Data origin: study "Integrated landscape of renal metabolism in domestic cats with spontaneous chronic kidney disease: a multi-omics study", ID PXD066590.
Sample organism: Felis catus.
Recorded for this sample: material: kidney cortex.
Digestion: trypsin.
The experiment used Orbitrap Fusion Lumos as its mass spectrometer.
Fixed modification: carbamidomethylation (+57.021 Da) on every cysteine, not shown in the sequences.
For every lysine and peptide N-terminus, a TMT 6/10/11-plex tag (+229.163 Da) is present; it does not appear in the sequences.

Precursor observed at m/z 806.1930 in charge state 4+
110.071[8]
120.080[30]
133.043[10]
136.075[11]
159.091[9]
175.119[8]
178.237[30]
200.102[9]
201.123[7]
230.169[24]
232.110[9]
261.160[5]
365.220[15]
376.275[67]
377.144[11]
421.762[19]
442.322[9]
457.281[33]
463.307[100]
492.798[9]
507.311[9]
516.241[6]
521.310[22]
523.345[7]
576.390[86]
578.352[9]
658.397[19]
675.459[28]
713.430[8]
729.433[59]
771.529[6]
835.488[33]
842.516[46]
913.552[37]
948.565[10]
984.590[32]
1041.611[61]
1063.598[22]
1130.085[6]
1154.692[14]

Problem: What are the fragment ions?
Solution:
376.275 → y1 +K
463.307 → y2 +S
576.390 → y3 +I
675.459 → y4 +V
835.488 → y5 +C
948.565 → y6 +L
1063.598 → y7 +D
442.322 → b2 +LV
658.397 → b4 +SE
729.433 → b5 +A
842.516 → b6 +I
913.552 → b7 +A
984.590 → b8 +A
1041.611 → b9 +G
1154.692 → b10 +I
200.102 → internal-AAG
201.123 → internal-IS
261.160 → internal-IF
377.144 → internal-FND
120.080 → immonium F
133.043 → immonium C(cam)
230.169 → cleaved tag

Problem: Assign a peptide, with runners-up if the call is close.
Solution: LVSEAIAAGIFNDLGSGSNIDLCVISK
Confidence in the match: 0.99

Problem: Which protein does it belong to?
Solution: Proteasome subunit beta (PSMB7, A0ABI7Z326), residues 209 to 235.